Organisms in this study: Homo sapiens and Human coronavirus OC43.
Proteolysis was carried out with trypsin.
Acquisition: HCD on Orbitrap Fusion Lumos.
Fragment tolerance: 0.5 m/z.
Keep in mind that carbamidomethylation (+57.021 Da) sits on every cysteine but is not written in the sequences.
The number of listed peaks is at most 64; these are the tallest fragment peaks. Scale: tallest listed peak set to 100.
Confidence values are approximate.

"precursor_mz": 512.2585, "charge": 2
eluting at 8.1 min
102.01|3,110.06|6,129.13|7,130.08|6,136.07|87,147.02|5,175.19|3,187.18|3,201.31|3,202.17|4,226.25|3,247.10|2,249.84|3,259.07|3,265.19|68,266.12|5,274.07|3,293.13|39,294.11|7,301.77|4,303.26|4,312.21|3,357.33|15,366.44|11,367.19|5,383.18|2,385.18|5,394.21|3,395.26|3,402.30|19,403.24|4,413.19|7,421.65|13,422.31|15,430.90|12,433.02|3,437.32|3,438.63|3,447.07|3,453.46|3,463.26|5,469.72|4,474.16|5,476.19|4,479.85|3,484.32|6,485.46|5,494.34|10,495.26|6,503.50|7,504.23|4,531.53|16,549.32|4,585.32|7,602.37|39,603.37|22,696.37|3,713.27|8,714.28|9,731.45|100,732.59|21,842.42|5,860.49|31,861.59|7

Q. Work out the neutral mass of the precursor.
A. 1022.502 Da; that is (m/z − 1.00728) times 2.

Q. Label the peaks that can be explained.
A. 129.13 y1-H2O; 265.19 a2; 293.13 b2; 303.26 y2; 357.33 y6-H2O^2; 366.44 y6^2; 394.21 a3; 402.30 y3; 403.24 y3 iso1; 422.31 b3; 430.90 y7^2; 531.53 y4; 585.32 y5-NH3; 602.37 y5; 731.45 y6; 732.59 y6 iso1; 842.42 y7-H2O; 860.49 y7; 861.59 y7 iso1

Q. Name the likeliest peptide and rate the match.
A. YEEAEVRK 0.99

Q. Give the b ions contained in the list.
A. b2 and b3.

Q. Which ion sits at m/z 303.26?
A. m/z 303.26 corresponds to y2, i.e. the last 2 residues (RK), charge 1+.

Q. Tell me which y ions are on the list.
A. y2, y3, y4, y5, y6 and y7.

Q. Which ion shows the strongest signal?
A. The identity of the m/z 731.45 peak is y6: the last 6 residues (EAEVRK), charge 1+.